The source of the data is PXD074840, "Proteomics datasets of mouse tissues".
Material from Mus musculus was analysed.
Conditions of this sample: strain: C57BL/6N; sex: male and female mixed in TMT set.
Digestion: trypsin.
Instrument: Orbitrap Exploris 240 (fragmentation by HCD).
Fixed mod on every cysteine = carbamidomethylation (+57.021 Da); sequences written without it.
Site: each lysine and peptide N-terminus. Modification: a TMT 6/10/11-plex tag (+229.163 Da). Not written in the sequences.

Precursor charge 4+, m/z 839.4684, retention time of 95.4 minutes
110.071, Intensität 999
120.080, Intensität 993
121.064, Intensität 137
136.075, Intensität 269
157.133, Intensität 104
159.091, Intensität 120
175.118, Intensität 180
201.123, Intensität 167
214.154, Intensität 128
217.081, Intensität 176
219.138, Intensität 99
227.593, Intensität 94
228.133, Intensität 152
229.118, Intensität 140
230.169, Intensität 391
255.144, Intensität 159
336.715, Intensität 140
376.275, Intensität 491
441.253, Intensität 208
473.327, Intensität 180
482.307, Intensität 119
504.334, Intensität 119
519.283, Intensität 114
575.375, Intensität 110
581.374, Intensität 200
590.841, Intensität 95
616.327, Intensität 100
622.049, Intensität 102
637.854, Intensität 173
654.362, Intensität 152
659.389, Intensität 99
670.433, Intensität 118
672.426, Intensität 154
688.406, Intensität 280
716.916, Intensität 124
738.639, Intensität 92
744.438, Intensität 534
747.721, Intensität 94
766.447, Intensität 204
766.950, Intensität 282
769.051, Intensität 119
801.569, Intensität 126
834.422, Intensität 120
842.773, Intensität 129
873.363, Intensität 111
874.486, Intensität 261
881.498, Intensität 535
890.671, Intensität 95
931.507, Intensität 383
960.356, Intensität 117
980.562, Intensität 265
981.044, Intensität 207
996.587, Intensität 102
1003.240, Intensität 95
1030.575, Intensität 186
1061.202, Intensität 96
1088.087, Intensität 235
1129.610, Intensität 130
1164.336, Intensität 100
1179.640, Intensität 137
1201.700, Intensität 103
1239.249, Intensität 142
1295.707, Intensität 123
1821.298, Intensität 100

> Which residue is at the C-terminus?
R (arginine).

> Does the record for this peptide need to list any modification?
None.

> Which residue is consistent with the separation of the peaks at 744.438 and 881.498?
Difference 137.060, in line with histidine (H) (residue mass 137.059).

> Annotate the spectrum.
m/z 175.118: y1
m/z 482.307: y4
m/z 581.374: y5
m/z 744.438: y6
m/z 881.498: y7
m/z 441.253: y7(2+)
m/z 980.562: y8
m/z 590.841: y10(2+)
m/z 1295.707: y11
m/z 519.283: b3
m/z 834.422: b6
m/z 688.406: b9(2+)
m/z 716.916: b10(2+)
m/z 766.447: b11(2+)
m/z 874.486: b13(2+)
m/z 931.507: b14(2+)
m/z 981.044: b15(2+)
m/z 1030.575: b16(2+)
m/z 1088.087: b17(2+)
m/z 255.144: y2-17
m/z 1129.610: b18-18(2+)
m/z 1179.640: b19-17(2+)
m/z 201.123: internal SL
m/z 217.081: internal TD
m/z 110.071: imm H
m/z 136.075: imm Y
m/z 230.169: cleaved tag
m/z 766.950: b11(2+) M+1

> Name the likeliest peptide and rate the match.
AMSLSDALKGVTDNVVDTVVHYVPLPR
Chance of being right: 99%
Other candidates: none in contention

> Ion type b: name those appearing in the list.
b3, b6, b9, b10, b11, b13, b14, b15, b16 and b17.

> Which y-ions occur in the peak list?
y1, y4, y5, y6, y7, y8, y10 and y11.

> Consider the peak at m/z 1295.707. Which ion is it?
m/z 1295.707, ion y11, the last 11 residues (DTVVHYVPLPR), charge 1+.

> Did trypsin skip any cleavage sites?
Yes, 1; the enzyme did not cut after K9.